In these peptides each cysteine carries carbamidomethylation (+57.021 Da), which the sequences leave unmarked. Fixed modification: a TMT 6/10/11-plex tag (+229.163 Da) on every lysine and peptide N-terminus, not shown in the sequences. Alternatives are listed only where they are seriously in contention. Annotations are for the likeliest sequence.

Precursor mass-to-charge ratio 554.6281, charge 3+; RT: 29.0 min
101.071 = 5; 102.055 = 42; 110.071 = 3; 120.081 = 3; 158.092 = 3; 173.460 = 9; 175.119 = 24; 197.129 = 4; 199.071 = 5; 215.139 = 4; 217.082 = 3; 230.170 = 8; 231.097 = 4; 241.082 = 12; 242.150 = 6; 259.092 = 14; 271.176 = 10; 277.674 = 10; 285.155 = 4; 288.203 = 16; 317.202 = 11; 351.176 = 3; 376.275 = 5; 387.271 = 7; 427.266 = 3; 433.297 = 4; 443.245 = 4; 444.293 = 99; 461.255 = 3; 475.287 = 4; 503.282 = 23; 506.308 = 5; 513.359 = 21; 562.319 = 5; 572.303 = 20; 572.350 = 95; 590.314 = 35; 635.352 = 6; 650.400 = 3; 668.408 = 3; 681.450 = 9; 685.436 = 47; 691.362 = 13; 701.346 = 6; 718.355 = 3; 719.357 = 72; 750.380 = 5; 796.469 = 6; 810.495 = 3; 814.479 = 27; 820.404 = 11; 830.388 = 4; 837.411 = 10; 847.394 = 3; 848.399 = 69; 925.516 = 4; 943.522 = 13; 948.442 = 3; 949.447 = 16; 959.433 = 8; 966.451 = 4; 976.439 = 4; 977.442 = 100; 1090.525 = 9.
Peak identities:
mz,ion
175.119,y1 +R
288.203,y2 +L
387.271,y3 +V
444.293,y4 +G
572.350,y5 +Q
685.436,y6 +L
814.479,y7 +E
943.522,y8 +E
317.202,b1 +S
503.282,b2 +W
590.314,b3 +S
719.357,b4 +E
848.399,b5 +E
977.442,b6 +E
1090.525,b7 +L
158.092,y1-NH3
271.176,y2-NH3
427.266,y4-NH3
668.408,y6-NH3
796.469,y7-H2O
925.516,y8-H2O
572.303,b3-H2O
701.346,b4-H2O
830.388,b5-H2O
959.433,b6-H2O
475.287,a2
562.319,a3
691.362,a4
820.404,a5
949.447,a6
199.071,internal SE-H2O
217.082,internal SE
231.097,internal EE-CO
241.082,internal EE-H2O
242.150,internal LQ
259.092,internal EE
285.155,internal QGV
101.071,Imm-Q
102.055,Imm-E
230.170,whole tag
Sequences that fit:
- SWSEEELQGVLR (0.99)
Formula: C70[13C]4H117N18[15N]O24
Calculated mass: 1660.8623 Da
Error: +0.1 ppm
Matched intensity: 87%
Backbone bonds with an ion: 11 of 11
Protein match: Dipeptidase 3 (DPEP3, Q9H4B8)
Position in protein: 387-398
Species: Homo sapiens
Stretches of unproven order: none

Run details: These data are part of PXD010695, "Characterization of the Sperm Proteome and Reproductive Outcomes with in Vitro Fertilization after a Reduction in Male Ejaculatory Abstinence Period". Source species: Homo sapiens. The digestion used trypsin. Recorded with HCD fragmentation (instrument: Orbitrap Fusion).